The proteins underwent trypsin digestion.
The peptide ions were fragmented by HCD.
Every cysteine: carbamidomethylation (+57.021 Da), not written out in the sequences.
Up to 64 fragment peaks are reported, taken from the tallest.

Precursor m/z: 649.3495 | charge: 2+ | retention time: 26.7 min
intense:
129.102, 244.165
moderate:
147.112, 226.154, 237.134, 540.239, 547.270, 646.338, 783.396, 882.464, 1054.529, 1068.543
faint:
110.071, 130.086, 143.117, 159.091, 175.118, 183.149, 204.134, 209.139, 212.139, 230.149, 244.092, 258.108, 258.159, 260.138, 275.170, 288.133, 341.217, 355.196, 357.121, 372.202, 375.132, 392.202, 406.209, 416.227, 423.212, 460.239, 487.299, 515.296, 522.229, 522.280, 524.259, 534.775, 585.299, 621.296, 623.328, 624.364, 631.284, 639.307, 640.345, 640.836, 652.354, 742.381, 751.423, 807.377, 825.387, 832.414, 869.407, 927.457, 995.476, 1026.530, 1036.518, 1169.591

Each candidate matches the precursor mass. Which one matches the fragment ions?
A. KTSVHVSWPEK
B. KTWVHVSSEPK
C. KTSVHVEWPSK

The answer is B.

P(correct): 0.99
Annotation: {"immonium H": 110.071, "y1-H2O": 129.102, "y1-NH3": 130.086, "y1": 147.112, "immonium W": 159.091, "VH-CO internal": 209.139, "b2-H2O": 212.139, "y2-H2O": 226.154, "b2": 230.149, "VH internal": 237.134, "y2": 244.165, "TW-CO internal": 260.138, "TW internal": 288.133, "y3-H2O": 355.196, "y7^2": 392.202, "b3": 416.227, "WVH internal": 423.212, "y4": 460.239, "a4": 487.299, "b4": 515.296, "WVHV internal": 522.280, "TWVH internal": 524.259, "y9^2": 534.775, "y5": 547.270, "y10^2": 585.299, "a5": 624.364, "precursor-H2O^2": 640.345, "precursor-NH3^2": 640.836, "y6": 646.338, "b5": 652.354, "b6": 751.423, "y7": 783.396, "y8": 882.464, "a9": 1026.530, "b9-H2O": 1036.518, "b9": 1054.529, "y9": 1068.543, "y10": 1169.591}